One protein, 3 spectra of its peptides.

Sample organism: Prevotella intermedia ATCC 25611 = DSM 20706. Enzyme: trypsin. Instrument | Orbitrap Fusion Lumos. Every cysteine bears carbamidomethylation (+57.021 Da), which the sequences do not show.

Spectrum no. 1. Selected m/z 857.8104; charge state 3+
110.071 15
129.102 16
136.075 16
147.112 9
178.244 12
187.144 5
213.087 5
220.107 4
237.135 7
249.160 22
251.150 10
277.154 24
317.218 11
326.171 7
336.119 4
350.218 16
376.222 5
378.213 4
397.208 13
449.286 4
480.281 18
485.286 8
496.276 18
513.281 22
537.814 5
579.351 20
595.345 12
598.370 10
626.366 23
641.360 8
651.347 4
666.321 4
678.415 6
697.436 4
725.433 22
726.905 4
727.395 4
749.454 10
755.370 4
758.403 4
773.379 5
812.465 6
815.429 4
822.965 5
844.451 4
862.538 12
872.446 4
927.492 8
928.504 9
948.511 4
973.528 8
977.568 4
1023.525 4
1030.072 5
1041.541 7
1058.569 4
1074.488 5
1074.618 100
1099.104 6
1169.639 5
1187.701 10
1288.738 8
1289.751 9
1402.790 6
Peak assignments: {"imm(H)": 110.07, "y1-H2O": 129.10, "imm(Y)": 136.08, "y1": 147.11, "internal-PD": 213.09, "internal-VH": 237.14, "a2": 249.16, "internal-HL": 251.15, "b2": 277.15, "y3": 317.22, "internal-LPD": 326.17, "internal-IVH": 350.22, "b3": 376.22, "internal-PDLA": 397.21, "internal-VHLV": 449.29, "y4": 480.28, "a4": 485.29, "internal-PDLAV": 496.28, "b4": 513.28, "y10++": 537.81, "y5": 579.35, "internal-PDLAVV": 595.35, "a5": 598.37, "b5": 626.37, "y6": 678.42, "a6": 697.44, "b6": 725.43, "y7": 749.45, "b7": 812.47, "y15++": 822.97, "y8": 862.54, "b8": 927.49, "y18++": 973.53, "y9": 977.57, "b9-H2O": 1023.53, "y19++": 1030.07, "b9": 1041.54, "y10": 1074.62, "b10": 1169.64, "y11": 1187.70, "y12": 1288.74, "y12 13C": 1289.75, "y13": 1402.79}
Ranked matches:
  YIVHLVSN(deam)NKNTLPDLAVVYGLK - high, 98%

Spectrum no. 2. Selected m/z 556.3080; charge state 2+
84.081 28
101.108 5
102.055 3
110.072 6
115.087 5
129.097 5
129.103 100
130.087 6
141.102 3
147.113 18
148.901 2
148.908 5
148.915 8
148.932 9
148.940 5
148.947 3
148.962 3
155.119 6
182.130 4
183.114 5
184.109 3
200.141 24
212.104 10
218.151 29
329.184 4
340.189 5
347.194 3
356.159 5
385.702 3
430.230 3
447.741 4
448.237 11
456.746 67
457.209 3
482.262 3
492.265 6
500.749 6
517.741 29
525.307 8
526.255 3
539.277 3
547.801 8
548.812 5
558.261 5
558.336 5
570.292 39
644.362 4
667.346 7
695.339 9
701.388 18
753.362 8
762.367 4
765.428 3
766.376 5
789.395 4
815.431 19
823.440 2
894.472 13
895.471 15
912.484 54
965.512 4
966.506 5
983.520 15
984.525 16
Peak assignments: {"imm(K-NH3)": 84.08, "a1": 101.11, "imm(E)": 102.06, "y1-H2O": 129.10, "y1-NH3": 130.09, "y1": 147.11, "b2-H2O": 182.13, "b2-NH3": 183.11, "internal-PN-CO": 184.11, "b2": 200.14, "internal-PN": 212.10, "y2": 218.15, "y3-H2O": 329.18, "internal-PLE": 340.19, "y3": 347.19, "internal-PNGS": 356.16, "b9++": 447.74, "y9-NH3++": 448.24, "y9++": 456.75, "y10++": 492.27, "precursor-NH3++": 547.80, "y6": 644.36, "y7": 701.39, "b8": 765.43, "y8": 815.43, "b9": 894.47, "y9": 912.48, "b10": 965.51, "y10": 983.52, "y10 13C": 984.53}
Ranked matches:
  KAPNGSPLEAK - high, 99%

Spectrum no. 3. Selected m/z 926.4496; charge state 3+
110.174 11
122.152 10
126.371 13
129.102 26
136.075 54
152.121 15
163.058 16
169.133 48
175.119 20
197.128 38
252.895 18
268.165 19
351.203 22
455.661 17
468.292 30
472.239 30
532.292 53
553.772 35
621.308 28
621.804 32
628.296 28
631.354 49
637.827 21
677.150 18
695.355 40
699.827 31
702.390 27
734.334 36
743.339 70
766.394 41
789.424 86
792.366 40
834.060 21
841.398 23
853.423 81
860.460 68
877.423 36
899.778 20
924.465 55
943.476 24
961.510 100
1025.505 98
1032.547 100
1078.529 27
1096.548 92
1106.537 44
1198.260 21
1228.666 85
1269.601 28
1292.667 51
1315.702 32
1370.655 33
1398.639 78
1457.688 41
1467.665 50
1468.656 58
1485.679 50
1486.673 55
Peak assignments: {"imm(Y)": 136.08, "internal-PV-CO": 169.13, "y1": 175.12, "internal-PV": 197.13, "internal-PVA": 268.17, "y4-CH4SO": 468.29, "b8++": 472.24, "y4": 532.29, "b9++": 553.77, "y5-CH4SO": 631.35, "y12-H2O++": 637.83, "y5": 695.36, "b11++": 699.83, "y6-CH4SO": 702.39, "b12-H2O++": 734.33, "b12++": 743.34, "y6": 766.39, "y7-CH4SO": 789.42, "b14++": 841.40, "y7": 853.42, "y8-CH4SO": 860.46, "y8": 924.47, "b8": 943.48, "y9-CH4SO": 961.51, "y9": 1025.51, "y10-CH4SO": 1032.55, "y10-H2O": 1078.53, "y10": 1096.55, "b9": 1106.54, "y12-CH4SO": 1228.67, "b10": 1269.60, "y12": 1292.67, "y13-CH4SO": 1315.70, "a11": 1370.66, "b11": 1398.64, "a12": 1457.69, "b12-H2O": 1467.67, "b12-NH3": 1468.66, "b12": 1485.68, "b12 13C": 1486.67}
Ranked matches:
  KFRPNEGNYYESPVATASAYPLM(ox)R - fairly high, 95%
  KFRPNEGNYYESPVATASAYP(ox)LMR - very low, 5%

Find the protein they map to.
RagB/SusD family nutrient uptake outer membrane protein (CUB97_06185, A0A2M8M9H4).

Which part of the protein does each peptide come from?
YIVHLVSNNKNTLPDLAVVYGLK (225-247), KAPNGSPLEAK (354-364), KFRPNEGNYYESPVATASAYPLMR (388-411).

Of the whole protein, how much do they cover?
Coverage 11% (58/539 residues).